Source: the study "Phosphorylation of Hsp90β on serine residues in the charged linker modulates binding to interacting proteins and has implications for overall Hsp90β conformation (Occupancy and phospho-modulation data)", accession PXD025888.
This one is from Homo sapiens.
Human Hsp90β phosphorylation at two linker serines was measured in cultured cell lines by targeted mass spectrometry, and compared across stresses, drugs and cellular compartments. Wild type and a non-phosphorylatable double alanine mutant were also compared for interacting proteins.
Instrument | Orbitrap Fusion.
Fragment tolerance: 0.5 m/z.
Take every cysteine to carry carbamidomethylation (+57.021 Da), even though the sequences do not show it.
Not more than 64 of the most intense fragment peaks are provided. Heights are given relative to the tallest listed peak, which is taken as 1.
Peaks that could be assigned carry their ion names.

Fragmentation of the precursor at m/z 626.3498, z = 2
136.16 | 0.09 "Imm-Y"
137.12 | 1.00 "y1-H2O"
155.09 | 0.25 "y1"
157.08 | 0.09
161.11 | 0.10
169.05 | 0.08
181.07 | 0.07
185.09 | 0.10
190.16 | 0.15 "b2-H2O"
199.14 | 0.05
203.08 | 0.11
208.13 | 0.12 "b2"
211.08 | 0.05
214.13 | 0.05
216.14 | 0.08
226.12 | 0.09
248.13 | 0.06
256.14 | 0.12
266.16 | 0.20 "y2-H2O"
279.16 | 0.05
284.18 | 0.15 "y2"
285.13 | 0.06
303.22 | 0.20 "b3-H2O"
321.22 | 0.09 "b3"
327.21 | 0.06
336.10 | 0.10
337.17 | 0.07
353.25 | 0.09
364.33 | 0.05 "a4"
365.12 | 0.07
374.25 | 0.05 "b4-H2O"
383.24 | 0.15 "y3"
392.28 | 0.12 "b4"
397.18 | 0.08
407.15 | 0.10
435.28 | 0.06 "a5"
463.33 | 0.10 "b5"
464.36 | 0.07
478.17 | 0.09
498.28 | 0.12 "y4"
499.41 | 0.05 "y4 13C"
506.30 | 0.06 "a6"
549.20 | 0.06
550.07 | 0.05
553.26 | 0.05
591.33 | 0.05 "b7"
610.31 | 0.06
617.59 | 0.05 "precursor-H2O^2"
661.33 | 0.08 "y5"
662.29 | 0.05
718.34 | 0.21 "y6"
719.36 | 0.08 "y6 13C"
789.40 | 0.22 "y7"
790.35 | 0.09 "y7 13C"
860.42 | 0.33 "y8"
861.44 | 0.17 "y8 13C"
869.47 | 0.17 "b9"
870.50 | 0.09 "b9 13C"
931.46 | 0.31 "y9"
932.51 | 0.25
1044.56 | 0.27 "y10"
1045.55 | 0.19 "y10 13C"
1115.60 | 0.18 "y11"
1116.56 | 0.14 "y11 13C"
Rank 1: K(+8)ALAAAGYDVEK(+8)
Reliability: 99%
Modified residues: a heavy SILAC label on K1 and a heavy SILAC label on K12; Matched intensity: 70%; Residues the ladder does not order: none